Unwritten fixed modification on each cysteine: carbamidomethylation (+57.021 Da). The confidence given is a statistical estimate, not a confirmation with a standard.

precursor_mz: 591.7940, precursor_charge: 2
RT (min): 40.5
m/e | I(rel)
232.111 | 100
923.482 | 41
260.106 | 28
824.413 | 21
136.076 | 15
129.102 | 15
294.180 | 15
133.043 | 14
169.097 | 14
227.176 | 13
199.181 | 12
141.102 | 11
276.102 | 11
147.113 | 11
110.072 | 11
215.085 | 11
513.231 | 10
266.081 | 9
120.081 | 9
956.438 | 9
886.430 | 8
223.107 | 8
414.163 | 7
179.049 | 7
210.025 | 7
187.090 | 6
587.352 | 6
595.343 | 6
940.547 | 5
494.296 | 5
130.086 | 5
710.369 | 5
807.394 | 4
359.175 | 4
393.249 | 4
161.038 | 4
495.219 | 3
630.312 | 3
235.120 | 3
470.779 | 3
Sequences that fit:
1) CVVNDTTVFK [99%]
Calculated mass: 1181.5751 Da
Backbone bonds with an ion: 8 of 9
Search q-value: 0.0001
Interpreted peaks: {"120.08": "Imm-F", "129.10": "y1-H2O", "130.09": "y1-NH3", "133.04": "a1", "147.11": "y1", "232.11": "a2", "260.11": "b2", "294.18": "y2", "359.18": "b3", "393.25": "y3", "494.30": "y4", "595.34": "y5", "710.37": "y6", "807.39": "y7-NH3", "824.41": "y7", "923.48": "y8"}

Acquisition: Protease used: trypsin. Data were collected with HCD fragmentation on Q Exactive.